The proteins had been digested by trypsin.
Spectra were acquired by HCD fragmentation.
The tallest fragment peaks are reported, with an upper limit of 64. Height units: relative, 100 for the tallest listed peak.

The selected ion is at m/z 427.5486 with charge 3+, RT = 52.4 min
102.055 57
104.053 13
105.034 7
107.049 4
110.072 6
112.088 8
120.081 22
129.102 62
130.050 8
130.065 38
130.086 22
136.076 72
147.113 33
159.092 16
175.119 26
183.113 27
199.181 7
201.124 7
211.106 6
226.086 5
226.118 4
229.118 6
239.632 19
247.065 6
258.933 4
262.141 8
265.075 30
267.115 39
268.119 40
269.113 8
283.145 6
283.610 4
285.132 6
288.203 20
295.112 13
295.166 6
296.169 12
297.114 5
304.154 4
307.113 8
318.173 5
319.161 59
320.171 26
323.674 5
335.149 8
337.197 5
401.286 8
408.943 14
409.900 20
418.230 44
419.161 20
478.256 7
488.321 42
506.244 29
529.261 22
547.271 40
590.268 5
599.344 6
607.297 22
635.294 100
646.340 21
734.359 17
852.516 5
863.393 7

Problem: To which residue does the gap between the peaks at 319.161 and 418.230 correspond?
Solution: Observed difference: 99.069. Matching residue: valine (V). Residue mass: 99.068.

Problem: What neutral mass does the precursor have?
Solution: Mass (neutral) 1279.624 Da, computed as (m/z − 1.00728) × 3.

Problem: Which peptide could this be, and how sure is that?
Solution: RYWEVEVGDK
Chance of being right: 0.99

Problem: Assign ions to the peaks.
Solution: E immonium (102.06), R-NH3 immonium (112.09), y1-H2O (129.10), y1-NH3 (130.09), Y immonium (136.08), y1 (147.11), W immonium (159.09), EV-CO internal (201.12), EV-H2O internal (211.11), EV internal (229.12), y2 (262.14), y3 (319.16), b2 (320.17), y6^2 (323.67), y4 (418.23), a3 (478.26), y5-H2O (529.26), y5 (547.27), a4 (607.30), b4 (635.29), y6 (646.34), b5 (734.36)

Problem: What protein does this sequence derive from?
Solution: Pyrin (MEFV, O15553), residues 653 to 662.